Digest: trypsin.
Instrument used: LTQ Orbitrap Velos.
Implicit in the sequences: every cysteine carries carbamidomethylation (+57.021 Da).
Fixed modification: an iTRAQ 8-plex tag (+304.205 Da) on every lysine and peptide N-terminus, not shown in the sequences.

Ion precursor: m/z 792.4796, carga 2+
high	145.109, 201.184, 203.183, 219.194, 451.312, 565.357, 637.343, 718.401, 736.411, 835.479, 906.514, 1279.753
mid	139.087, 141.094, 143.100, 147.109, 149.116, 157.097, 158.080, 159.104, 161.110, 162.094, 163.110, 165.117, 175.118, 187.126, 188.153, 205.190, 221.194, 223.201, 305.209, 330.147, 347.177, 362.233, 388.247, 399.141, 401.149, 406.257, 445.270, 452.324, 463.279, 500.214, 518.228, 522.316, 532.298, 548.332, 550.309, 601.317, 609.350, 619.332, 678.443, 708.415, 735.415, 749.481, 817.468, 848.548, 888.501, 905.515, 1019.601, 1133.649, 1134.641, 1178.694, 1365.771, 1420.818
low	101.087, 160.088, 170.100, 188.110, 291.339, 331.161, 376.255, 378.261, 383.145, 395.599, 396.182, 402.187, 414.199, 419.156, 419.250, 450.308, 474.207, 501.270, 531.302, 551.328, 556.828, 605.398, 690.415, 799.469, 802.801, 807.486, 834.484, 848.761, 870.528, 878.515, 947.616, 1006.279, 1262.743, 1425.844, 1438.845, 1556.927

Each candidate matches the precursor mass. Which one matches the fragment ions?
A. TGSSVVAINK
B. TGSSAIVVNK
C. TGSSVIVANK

Selected: A, TGSSVVAINK. Looking at matched b and y ions, we get 16 for A, 10 for B and 12 for C.

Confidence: almost certain
Fragment annotation:
736.411	b5
906.514	b7
835.479	b6
637.343	b4
451.312	y1
565.357	y2
718.401	b5-H2O
749.481	y4
708.415	a5
305.209	whole tag
406.257	b1
619.332	b4-H2O
678.443	y3
550.309	b3
463.279	b2
1019.601	b8
848.548	y5
609.350	a4
522.316	a3
532.298	b3-H2O
888.501	b7-H2O
1133.649	b9
817.468	b6-H2O
548.332	y2-NH3
445.270	b2-H2O
1178.694	y9
378.261	a1
807.486	a6
331.161	internal GSSV
947.616	y6
878.515	a7